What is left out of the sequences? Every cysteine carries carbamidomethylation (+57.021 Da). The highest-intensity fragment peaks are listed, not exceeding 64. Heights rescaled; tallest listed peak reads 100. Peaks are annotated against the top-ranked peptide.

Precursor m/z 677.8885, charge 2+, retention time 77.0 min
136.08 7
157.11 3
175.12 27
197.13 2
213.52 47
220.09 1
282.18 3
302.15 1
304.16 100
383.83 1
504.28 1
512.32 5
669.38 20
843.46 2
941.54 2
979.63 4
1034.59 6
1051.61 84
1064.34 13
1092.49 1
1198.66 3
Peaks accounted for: 175.12 -> y1 +R; 304.16 -> y2 +E; 843.46 -> y7; 1198.66 -> y10 +LEL; 512.32 -> b4; 1051.61 -> b9; 157.11 -> y1-H2O; 1034.59 -> b9-NH3; 669.38 -> prec-NH3 2+
Possible sequences:
1. RLELPLTLDER, fairly confident, 90%
Modifications: none | Elemental formula: C59H103N17O19 | Calculated mass: 1353.7616 Da | Matched intensity: 75% | Backbone bonds with an ion: 4 of 10 | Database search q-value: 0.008

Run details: Digestion protease: trypsin. Data acquired on Q Exactive.